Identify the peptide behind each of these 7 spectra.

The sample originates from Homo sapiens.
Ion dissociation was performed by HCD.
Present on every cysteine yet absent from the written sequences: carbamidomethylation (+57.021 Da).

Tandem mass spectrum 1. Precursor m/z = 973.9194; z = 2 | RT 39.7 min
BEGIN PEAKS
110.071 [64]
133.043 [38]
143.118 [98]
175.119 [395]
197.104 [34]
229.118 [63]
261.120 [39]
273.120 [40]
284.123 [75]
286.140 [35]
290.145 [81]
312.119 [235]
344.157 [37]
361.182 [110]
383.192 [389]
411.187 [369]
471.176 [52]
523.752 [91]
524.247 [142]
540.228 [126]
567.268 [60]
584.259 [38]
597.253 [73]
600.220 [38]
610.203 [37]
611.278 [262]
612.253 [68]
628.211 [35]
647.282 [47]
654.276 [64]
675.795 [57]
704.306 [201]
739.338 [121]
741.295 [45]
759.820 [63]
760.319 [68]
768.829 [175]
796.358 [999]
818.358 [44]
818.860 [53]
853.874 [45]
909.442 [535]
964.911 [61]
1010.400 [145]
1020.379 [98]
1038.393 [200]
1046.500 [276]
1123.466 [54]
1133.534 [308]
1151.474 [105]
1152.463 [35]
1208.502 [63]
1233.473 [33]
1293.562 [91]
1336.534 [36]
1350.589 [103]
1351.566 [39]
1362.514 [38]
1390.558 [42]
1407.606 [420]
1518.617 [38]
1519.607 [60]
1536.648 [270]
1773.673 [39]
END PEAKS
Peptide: (pyro)-QEAVEGGCSHLGQSYADR
Confidence: confident, 99%
Explained peaks:
- y1, 175.119
- y2, 290.145
- y3, 361.182
- y4, 524.247
- y5, 611.278
- y6, 739.338
- y7, 796.358
- y8, 909.442
- y9, 1046.500
- y9 2+, 523.752
- y10, 1133.534
- y10 2+, 567.268
- y11, 1293.562
- y11 2+, 647.282
- y12, 1350.589
- y12 2+, 675.795
- y13, 1407.606
- y13 2+, 704.306
- y14, 1536.648
- y14 2+, 768.829
- y15 2+, 818.358
- y16 2+, 853.874
- b3, 312.119
- b4, 411.187
- b5, 540.228
- b6, 597.253
- b7, 654.276
- b10, 1038.393
- b11, 1151.474
- b12, 1208.502
- y2-NH3, 273.120
- y3-NH3, 344.157
- y14-NH3, 1519.607
- y14-H2O 2+, 759.820
- y14-NH3 2+, 760.319
- b10-H2O, 1020.379
- a3, 284.123
- a4, 383.192
- a10, 1010.400
- prec-H2O 2+, 964.911
- internal VE, 229.118
- internal VEG, 286.140
- imm(H), 110.071
- imm(C(cam)), 133.043
- y15 2+ isotope, 818.860

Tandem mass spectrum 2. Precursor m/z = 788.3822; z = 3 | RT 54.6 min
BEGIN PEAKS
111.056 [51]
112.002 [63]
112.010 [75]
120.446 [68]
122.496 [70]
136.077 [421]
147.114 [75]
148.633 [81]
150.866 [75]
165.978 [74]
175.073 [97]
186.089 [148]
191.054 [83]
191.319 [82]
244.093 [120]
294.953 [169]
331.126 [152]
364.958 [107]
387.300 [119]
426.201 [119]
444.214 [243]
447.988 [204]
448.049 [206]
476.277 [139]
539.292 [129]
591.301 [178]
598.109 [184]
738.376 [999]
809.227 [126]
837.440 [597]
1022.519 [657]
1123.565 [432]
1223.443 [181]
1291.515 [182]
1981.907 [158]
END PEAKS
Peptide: SSSSLLTNADYTTGQVFDLSEK
Confidence: fairly confident, 90%
Explained peaks:
- y1, 147.114
- y4, 476.277
- y5, 591.301
- y6, 738.376
- y7, 837.440
- y9, 1022.519
- y10, 1123.565
- b2, 175.073
- b3-H2O, 244.093
- b4-H2O, 331.126
- b5-H2O, 444.214
- internal NA, 186.089
- imm(Y), 136.077

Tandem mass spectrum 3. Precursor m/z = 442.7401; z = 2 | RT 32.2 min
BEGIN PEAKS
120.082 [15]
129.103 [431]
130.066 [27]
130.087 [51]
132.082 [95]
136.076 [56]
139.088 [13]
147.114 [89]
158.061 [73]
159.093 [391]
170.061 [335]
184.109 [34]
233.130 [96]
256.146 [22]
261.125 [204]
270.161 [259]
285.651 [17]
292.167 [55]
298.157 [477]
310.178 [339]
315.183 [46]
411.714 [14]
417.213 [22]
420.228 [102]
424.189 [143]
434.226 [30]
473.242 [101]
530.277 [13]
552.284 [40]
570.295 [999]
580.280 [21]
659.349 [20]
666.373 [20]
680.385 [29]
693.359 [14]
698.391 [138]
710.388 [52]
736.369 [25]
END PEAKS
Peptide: WKPYYK
Confidence: confident, 99%
Explained peaks:
- y1, 147.114
- y2, 310.178
- y3, 473.242
- y4, 570.295
- y4 2+, 285.651
- y5, 698.391
- b2, 315.183
- y1-H2O, 129.103
- y1-NH3, 130.087
- y2-H2O, 292.167
- y4-H2O, 552.284
- b2-NH3, 298.157
- prec-NH3 2+, 434.226
- internal PY-CO, 233.130
- internal PY, 261.125
- internal PYY, 424.189
- imm(Y), 136.076
- imm(W), 159.093

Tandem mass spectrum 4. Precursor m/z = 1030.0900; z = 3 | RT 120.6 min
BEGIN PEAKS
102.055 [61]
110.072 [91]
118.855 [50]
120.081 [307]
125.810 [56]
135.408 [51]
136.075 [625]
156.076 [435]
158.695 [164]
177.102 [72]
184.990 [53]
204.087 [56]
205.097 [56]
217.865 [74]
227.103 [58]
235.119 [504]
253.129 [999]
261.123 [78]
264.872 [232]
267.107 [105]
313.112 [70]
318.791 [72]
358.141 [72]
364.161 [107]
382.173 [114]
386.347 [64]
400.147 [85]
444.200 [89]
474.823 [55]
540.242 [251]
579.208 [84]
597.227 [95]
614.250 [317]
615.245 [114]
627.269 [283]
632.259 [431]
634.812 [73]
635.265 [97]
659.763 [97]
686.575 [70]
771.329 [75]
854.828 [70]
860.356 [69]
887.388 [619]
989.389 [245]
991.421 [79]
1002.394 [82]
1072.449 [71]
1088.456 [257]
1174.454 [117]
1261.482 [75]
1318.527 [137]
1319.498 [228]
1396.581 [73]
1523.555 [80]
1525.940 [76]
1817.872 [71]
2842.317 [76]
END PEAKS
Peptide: QGSGSSQPMEVQEGYGFGSGDDPYSSAEPH with an M+1 precursor
Confidence: fairly confident, 90%
Explained peaks:
- y1, 156.076
- y2, 253.129
- y3, 382.173
- y5, 540.242
- y6, 627.269
- y8, 887.388
- y8 2+, 444.200
- y11, 1174.454
- y12, 1261.482
- y13, 1318.527
- y13 2+, 659.763
- b7, 632.259
- b9, 860.356
- b10, 989.389
- b11, 1088.456
- y2-H2O, 235.119
- y3-H2O, 364.161
- b4-NH3, 313.112
- b5-NH3, 400.147
- b7-H2O, 614.250
- b7-NH3, 615.245
- internal GF-CO, 177.102
- internal GF, 205.097
- internal EP, 227.103
- internal PY, 261.123
- internal PME, 358.141
- internal PYSSAE, 635.265
- imm(E), 102.055
- imm(H), 110.072
- imm(F), 120.081
- imm(Y), 136.075

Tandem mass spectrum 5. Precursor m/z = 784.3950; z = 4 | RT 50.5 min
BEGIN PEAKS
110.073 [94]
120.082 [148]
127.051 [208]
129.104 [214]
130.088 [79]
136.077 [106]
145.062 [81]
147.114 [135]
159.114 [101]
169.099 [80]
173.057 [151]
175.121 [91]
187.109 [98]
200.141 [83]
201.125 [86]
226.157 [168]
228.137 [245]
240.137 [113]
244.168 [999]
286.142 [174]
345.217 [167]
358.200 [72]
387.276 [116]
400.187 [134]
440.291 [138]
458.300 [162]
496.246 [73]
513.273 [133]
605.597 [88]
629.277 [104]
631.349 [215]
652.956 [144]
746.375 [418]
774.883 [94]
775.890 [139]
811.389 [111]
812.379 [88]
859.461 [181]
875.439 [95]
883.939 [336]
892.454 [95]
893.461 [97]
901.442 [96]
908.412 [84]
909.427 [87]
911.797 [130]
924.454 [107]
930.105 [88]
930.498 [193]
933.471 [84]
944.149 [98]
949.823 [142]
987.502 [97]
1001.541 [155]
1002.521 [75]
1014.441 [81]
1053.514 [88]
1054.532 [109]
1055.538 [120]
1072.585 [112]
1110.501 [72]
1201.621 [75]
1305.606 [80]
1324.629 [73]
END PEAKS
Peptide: TGKVSASFTSTAMVPETTHEAAAIDEDVLR
Confidence: fairly confident, 90%
Explained peaks:
- y1, 175.121
- y3, 387.276
- y6, 746.375
- y7, 859.461
- y8, 930.498
- y9, 1001.541
- y10, 1072.585
- y11, 1201.621
- y16 2+, 883.939
- y17 2+, 933.471
- b7, 631.349
- y10-NH3, 1055.538
- b5-H2O 2+, 228.137
- imm(H), 110.073
- imm(F), 120.082

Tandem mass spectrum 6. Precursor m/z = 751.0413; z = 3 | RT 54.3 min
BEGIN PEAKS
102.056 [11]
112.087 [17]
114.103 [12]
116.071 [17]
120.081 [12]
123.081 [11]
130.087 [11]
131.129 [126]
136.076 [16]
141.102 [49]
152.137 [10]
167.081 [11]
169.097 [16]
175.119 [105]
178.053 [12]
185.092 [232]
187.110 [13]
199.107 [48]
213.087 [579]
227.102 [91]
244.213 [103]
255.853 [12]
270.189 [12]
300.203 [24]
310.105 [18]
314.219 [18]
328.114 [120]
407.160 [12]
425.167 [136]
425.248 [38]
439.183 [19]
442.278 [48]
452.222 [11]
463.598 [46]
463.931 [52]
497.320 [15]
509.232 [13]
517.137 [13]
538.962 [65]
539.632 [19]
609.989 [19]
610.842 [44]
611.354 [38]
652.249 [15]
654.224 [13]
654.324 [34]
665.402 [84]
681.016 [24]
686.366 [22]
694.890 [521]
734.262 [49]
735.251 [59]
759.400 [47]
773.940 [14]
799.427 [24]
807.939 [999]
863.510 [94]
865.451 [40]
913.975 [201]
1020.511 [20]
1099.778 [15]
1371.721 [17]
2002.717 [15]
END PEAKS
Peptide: PDPDPDPEPAGGSRPGPAVPGLR
Confidence: fairly confident, 90%
Explained peaks:
- y1, 175.119
- y4, 442.278
- y9, 863.510
- y13 2+, 610.842
- y15 2+, 694.890
- y17 2+, 807.939
- y18 2+, 865.451
- y19 2+, 913.975
- b2, 213.087
- b4, 425.167
- y4-NH3, 425.248
- y17-NH3 2+, 799.427
- b4-H2O, 407.160
- a2, 185.092
- internal PA-CO, 141.102
- internal PA, 169.097
- internal PE-CO, 199.107
- internal PE, 227.102
- internal DPD, 328.114
- internal PDPE, 439.183
- internal PEPAGG, 509.232
- imm(E), 102.056
- imm(R-NH3), 112.087

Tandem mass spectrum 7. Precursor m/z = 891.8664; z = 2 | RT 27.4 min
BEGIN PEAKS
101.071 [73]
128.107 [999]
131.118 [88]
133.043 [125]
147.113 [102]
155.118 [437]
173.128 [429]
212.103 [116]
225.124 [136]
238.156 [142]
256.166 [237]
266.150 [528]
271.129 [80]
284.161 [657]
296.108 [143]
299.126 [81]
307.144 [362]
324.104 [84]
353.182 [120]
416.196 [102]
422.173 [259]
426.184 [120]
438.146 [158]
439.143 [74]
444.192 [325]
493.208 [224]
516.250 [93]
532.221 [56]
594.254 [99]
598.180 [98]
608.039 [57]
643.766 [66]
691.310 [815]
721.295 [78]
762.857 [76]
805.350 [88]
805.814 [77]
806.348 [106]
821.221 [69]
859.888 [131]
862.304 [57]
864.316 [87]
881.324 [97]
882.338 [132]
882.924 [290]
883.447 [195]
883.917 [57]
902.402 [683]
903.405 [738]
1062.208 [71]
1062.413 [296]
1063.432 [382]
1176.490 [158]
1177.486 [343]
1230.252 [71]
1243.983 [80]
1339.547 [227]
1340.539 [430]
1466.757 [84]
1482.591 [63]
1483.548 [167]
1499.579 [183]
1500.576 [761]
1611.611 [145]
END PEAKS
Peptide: (ac)-LQCYNCPNPTADCK
Confidence: confident, 99%
Explained peaks:
- y1, 147.113
- y2, 307.144
- y3, 422.173
- y4, 493.208
- y5, 594.254
- y6, 691.310
- y7, 805.350
- y8, 902.402
- y10, 1176.490
- y11, 1339.547
- y12, 1499.579
- b2, 284.161
- b3, 444.192
- b5, 721.295
- b6, 881.324
- y13-NH3 2+, 805.814
- b2-H2O, 266.150
- b3-H2O, 426.184
- b6-NH3, 864.316
- a1, 128.107
- a2, 256.166
- a3, 416.196
- internal PN, 212.103
- internal CY-CO, 296.108
- internal CY, 324.104
- internal CYN, 438.146
- internal CYNC, 598.180
- imm(Q), 101.071
- imm(C(cam)), 133.043
- y8 isotope, 903.405